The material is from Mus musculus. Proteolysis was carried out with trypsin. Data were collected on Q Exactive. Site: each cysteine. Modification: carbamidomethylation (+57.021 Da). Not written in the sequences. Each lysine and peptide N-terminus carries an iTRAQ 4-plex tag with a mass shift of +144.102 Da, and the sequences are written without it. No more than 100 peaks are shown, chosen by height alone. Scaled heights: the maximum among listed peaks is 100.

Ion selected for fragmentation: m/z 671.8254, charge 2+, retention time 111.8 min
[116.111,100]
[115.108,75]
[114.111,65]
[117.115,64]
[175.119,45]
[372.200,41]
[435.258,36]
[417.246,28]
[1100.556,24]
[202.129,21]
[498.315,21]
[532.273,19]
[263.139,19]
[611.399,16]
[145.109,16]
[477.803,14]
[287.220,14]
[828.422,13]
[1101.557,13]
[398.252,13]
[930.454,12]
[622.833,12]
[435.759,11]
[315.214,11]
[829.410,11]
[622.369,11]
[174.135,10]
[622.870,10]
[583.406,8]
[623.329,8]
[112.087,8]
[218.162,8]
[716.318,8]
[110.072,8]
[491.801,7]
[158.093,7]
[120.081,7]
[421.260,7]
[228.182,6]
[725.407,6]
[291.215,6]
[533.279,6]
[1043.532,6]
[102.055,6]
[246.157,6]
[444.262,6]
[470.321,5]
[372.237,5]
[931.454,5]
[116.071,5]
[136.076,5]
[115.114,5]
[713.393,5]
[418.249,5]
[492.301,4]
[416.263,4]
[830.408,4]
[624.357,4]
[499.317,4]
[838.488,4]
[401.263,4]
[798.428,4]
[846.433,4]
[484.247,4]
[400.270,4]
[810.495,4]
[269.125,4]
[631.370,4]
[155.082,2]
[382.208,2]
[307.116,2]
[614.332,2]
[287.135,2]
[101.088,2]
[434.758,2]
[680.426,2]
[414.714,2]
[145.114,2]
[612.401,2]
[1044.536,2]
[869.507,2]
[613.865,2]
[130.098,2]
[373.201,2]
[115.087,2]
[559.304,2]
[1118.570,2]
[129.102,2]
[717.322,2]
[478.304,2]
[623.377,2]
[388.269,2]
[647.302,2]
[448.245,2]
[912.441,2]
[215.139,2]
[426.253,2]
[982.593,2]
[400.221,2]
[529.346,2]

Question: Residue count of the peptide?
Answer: The peptide is 10 residues long.

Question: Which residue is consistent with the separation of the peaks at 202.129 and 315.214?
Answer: It works out to 113.085, which fits leucine or isoleucine (L/I) (residue mass 113.084).

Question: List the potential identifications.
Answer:
1. GLTLS[Phospho]DDLER (99%)

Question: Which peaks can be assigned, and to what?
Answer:
y1+ 175.119
y3+ 417.246
y4+ 532.273
y5+ 647.302
b1+ 202.129
b2+ 315.214
b3+ 416.263
b4+ 529.346
y1-NH3+ 158.093
y2-NH3+ 287.135
y3-NH3+ 400.221
y6-H3PO4+ 716.318
y7-H3PO4+ 829.410
y8-H3PO4+ 930.454
y9-H3PO4+ 1043.532
b3-H2O+ 398.252
b6-H3PO4+ 713.393
b7-H3PO4+ 828.422
a1+ 174.135
a2+ 287.220
a3+ 388.269
prec-H3PO4++ 622.833
immonium E 102.055
immonium R-NH3 112.087
tag ion 145.109
reporter ion 114.111
reporter ion 115.108
reporter ion 115.114
reporter ion 116.111
reporter ion 117.115
y3+ iso1 418.249
y4+ iso1 533.279
prec-H3PO4++ iso1 623.329
y6-H3PO4+ iso1 717.322
y7-H3PO4+ iso1 830.408
y8-H3PO4+ iso1 931.454
y9-H3PO4+ iso1 1044.536

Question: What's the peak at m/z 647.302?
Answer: It is y5+ at m/z 647.302: the last 5 residues (DDLER), charge 1+.